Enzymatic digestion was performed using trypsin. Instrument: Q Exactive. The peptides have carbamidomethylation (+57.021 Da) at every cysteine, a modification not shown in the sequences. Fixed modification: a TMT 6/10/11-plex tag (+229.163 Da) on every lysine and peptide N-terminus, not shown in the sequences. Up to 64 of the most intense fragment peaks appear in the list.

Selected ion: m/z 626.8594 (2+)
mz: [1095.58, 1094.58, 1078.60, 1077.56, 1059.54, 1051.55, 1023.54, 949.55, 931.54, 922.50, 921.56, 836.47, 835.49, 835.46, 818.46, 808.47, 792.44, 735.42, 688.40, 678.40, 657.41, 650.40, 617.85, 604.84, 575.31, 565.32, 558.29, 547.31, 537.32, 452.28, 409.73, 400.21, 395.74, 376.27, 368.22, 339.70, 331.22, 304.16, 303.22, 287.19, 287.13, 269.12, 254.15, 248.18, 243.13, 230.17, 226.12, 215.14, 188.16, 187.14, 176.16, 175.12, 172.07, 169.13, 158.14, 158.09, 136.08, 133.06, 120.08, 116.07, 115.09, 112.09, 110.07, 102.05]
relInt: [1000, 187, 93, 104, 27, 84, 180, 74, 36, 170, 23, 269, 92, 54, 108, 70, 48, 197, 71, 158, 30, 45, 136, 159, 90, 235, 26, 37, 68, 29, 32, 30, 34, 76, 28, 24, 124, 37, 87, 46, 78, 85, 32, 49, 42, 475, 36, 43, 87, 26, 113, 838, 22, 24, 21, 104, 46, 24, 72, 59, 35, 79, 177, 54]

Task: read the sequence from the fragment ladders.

The precursor sits at m/z 626.8594 with charge 2+, so the neutral mass is 1251.704 Da.

y series from the C-terminal end, starting value H2O + H+ (19.018):
y1 175.12: +156.10 = R
y2 304.16: +129.04 = E
y? 575.31: +271.15 = a gap that this step does not resolve
y? 688.40: +113.09 = L/I
y? 835.46: +147.06 = F
y? 922.50: +87.04 = S
Subtracting the last y ion from MH+: 330.21 = T with the terminal +229.16

b series, N-terminal end first, starting from the mass of a proton (1.007):
b1 331.22: +330.21 = T with the terminal +229.16
b3 565.32: +234.10 = maybe A + Y, or F + S, or H + P; order not shown
b4 678.40: +113.08 = L/I
b5 735.42: +57.02 = G
b6 836.47: +101.05 = T
b7 949.55: +113.08 = L/I
b8 1078.60: +129.05 = E
From the final b ion to the whole peptide (MH+ minus water): 156.10 = R

TSFIGTLER is the matched peptide, and its calculated mass is 1251.703 Da. The mass differences alone cannot distinguish L from I.

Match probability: 99%
Peak assignments:
mz,ion
175.12,y1
304.16,y2
575.31,y5
688.40,y6
835.46,y7
922.50,y8
331.22,b1
565.32,b3
678.40,b4
735.42,b5
836.47,b6
949.55,b7
1078.60,b8
158.09,y1-NH3
287.13,y2-NH3
400.21,y3-NH3
558.29,y5-NH3
547.31,b3-H2O
818.46,b6-H2O
931.54,b7-H2O
303.22,a1
537.32,a3
650.40,a4
808.47,a6
921.56,a7
617.85,precursor-H2O²⁺
187.14,internal-TL-CO
215.14,internal-TL
243.13,internal-LE
102.05,imm. E
112.09,imm. R-NH3
120.08,imm. F
230.17,intact tag